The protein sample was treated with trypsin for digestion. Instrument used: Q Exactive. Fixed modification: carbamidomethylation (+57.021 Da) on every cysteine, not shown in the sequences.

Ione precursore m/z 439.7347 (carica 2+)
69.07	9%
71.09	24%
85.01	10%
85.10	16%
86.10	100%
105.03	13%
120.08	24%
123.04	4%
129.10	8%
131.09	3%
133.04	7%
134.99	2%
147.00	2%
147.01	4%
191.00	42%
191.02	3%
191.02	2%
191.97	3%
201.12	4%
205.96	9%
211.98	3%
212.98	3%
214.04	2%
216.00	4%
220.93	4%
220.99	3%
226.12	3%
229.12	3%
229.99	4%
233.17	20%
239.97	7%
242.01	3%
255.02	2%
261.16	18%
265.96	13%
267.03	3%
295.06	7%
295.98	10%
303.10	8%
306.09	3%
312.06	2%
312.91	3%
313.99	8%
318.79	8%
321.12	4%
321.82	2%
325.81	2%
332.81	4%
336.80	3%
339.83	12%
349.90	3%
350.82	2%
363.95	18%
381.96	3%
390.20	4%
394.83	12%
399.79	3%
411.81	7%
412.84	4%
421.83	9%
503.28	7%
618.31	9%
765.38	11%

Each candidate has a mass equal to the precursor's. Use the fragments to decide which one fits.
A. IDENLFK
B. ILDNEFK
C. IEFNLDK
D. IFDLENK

The answer is D. Series b and y, matched ions: 3 for A, 1 for B, 2 for C and 5 for D.

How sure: near certain, 98%
Annotation: {"86.10": "L/I immonium", "120.08": "F immonium", "129.10": "y1-18", "233.17": "a2", "261.16": "b2", "390.20": "y3", "503.28": "y4", "618.31": "b5", "765.38": "y6"}